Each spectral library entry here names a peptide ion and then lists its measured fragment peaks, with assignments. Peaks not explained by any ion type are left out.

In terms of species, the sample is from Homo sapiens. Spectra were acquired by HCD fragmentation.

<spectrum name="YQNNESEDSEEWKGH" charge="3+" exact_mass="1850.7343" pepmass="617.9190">
<mz>110.072 136.076 156.077 159.092 195.089 199.071 213.098 217.082 229.094 245.077 275.103 292.129 314.098 319.657 332.110 340.124 341.193 346.126 358.135 384.178 389.146 436.697 527.272 549.731 602.249 638.304 656.316 657.765 723.787 780.816 785.358 836.327 836.835 872.390 987.416 1203.490</mz>
<int>0.130 1.000 0.200 0.082 0.037 0.038 0.298 0.094 0.094 0.030 0.110 0.235 0.028 0.032 0.026 0.029 0.146 0.024 0.128 0.024 0.027 0.042 0.181 0.040 0.091 0.047 0.115 0.031 0.033 0.068 0.045 0.029 0.041 0.139 0.126 0.090</int>
<assignment>"imm. H" "imm. Y" "y1+" "imm. W" "y2-H2O+" "internal ES-H2O" "y2+" "internal ES" "internal NN" "internal ED" "b2-NH3+" "b2+" "internal SED-H2O" "y5-H2O++" "internal SED" "internal NNE-H2O" "y3+" "internal ESE" "internal NNE" "y6-H2O++" "b3-NH3+" "y7++" "y4+" "y9-H2O++" "y10++" "y5-H2O+" "y5+" "y11-H2O++" "y12++" "y13++" "y6+" "y14-NH3++" "y14-NH3++ isotope" "y7+" "y8+" "y10+"</assignment>
</spectrum>
Confidence in the match: secure

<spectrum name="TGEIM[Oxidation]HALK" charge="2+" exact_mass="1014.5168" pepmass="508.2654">
<mz>110.072 129.102 130.086 131.082 141.066 147.113 159.077 187.071 209.104 242.186 260.125 260.197 270.109 285.102 288.119 322.187 331.234 356.139 364.711 420.226 425.743 450.284 457.742 468.294 469.223 476.266 499.261 551.331 615.329 664.417 692.336 728.417 756.335 793.456 805.420 850.478 857.454 869.416 914.476</mz>
<int>0.105 0.379 0.405 0.397 0.127 0.531 1.000 0.228 0.272 0.059 0.079 0.273 0.183 0.128 0.695 0.106 0.330 0.174 0.108 0.216 0.160 0.074 0.213 0.459 0.212 0.152 0.064 0.603 0.456 0.614 0.157 0.401 0.168 0.251 0.089 0.267 0.189 0.078 0.178</int>
<assignment>"imm. H" "y1-H2O+" "y1-NH3+" "a2+" "b2-H2O+" "y1+" "b2+" "internal GE" "internal HA" "y2-H2O+" "a3+" "y2+" "b3-H2O+" "internal M[Oxidation]H" "b3+" "internal HAL" "y3+" "internal M[Oxidation]HA" "y6++" "y7-H2O++" "y8-CH4SO++" "y4-H2O+" "y8++" "y4+" "internal IM[Oxidation]HA" "precursor-CH4SO++" "precursor-H2O++" "y5-CH4SO+" "y5+" "y6-CH4SO+" "b7-CH4SO+" "y6+" "b7+" "y7-CH4SO+" "b8-CH4SO+" "y8-CH4SO+" "y7+" "b8+" "y8+"</assignment>
</spectrum>
Confidence in the match: secure